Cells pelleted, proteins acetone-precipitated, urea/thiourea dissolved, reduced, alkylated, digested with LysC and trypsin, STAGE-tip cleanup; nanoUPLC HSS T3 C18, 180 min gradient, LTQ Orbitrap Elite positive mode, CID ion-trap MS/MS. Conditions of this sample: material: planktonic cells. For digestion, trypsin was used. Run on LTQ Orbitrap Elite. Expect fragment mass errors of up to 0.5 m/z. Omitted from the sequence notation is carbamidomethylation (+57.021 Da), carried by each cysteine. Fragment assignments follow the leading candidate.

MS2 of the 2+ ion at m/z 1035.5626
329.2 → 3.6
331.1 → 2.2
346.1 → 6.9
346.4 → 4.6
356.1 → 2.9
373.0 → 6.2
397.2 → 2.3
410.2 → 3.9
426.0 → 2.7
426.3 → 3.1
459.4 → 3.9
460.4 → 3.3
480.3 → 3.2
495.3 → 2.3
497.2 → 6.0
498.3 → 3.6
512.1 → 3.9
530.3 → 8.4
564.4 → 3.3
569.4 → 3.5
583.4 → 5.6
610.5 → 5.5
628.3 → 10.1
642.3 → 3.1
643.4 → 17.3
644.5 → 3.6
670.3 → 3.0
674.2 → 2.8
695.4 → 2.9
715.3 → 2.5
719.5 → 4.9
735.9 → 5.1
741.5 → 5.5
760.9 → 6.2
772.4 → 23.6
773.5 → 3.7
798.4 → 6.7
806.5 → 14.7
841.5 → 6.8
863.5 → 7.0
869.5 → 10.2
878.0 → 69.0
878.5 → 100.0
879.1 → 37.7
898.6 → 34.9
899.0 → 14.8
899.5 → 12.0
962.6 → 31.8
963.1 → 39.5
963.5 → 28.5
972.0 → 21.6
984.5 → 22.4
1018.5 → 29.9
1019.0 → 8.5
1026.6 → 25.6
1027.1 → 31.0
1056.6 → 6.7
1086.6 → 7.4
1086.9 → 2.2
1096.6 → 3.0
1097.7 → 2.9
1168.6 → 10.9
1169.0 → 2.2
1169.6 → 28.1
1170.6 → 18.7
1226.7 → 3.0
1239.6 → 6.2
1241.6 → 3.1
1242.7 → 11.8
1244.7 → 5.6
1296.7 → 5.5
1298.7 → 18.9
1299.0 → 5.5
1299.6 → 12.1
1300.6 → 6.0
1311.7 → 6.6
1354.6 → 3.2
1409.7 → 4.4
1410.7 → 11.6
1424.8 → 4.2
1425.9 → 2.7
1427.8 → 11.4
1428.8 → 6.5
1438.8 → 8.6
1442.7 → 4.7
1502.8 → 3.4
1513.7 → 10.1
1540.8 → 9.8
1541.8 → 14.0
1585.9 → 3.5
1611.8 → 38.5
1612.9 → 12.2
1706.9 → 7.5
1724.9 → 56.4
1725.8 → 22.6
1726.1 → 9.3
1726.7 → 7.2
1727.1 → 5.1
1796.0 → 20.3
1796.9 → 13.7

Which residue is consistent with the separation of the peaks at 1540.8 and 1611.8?
The spacing of 71.0 matches alanine (A), whose residue mass is 71.0.

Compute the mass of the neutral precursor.
Computed: 2069.111 Da. Method: (m/z − 1.00728) × 2.

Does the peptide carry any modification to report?
None.

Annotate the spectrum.
346.1 is y3 | 459.4 is y4 | 530.3 is y5 | 643.4 is y6 | 772.4 is y7 | 1086.6 is y10 | 1242.7 is y11 | 1442.7 is y13 | 1513.7 is y14 | 878.0 is y17++ | 373.0 is b4 | 628.3 is b7 | 984.5 is b10 | 1169.6 is b12 | 1298.7 is b13 | 1427.8 is b14 | 1540.8 is b15 | 1611.8 is b16 | 806.5 is b16++ | 1724.9 is b17 | 1796.0 is b18 | 898.6 is b18++ | 962.6 is b19++ | 329.2 is y3-NH3 | 1354.6 is y12-NH3 | 1424.8 is y13-H2O | 1409.7 is b14-H2O | 1410.7 is b14-NH3 | 1706.9 is b17-H2O | 1026.6 is parent-H2O++ | 644.5 is y6 M+1 | 773.5 is y7 M+1 | 1170.6 is b12 M+1 | 1425.9 is y13-H2O M+1 | 1428.8 is b14 M+1 | 1612.9 is b16 M+1 | 1725.8 is b17 M+1 | 1796.9 is b18 M+1

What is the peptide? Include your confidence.
ISDGLAAAERGKEELALAQK (confidence 0.99)

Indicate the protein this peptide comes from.
ATP synthase subunit b (atpF, A0A1E7YIZ8), residues 43 to 62.